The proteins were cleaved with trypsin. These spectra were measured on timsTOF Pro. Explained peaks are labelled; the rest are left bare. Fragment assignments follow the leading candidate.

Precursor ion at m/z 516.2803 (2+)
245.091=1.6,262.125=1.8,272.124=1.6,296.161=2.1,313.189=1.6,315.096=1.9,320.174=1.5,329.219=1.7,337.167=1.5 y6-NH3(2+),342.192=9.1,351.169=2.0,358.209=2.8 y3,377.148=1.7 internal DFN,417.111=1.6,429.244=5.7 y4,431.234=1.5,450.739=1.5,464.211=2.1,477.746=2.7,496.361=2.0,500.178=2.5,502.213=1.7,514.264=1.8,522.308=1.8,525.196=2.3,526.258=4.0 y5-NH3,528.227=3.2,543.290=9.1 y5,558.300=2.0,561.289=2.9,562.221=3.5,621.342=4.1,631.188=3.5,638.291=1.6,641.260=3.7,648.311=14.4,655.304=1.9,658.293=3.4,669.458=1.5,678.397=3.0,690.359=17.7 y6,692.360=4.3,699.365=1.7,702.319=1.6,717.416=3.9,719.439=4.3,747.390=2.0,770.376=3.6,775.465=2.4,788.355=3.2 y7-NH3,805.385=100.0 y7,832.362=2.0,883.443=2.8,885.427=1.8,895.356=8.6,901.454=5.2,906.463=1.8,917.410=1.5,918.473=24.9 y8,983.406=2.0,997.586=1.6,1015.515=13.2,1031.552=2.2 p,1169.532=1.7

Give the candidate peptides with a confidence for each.
LLDFNANPK (99%)

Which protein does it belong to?
Hydrolase (BKM63_13185, A0A1J7BS94), residues 94 to 102; it is shared, with other genes numbering 1.

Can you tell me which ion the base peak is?
m/z 805.385 = y7; the last 7 residues (DFNANPK), charge 1+.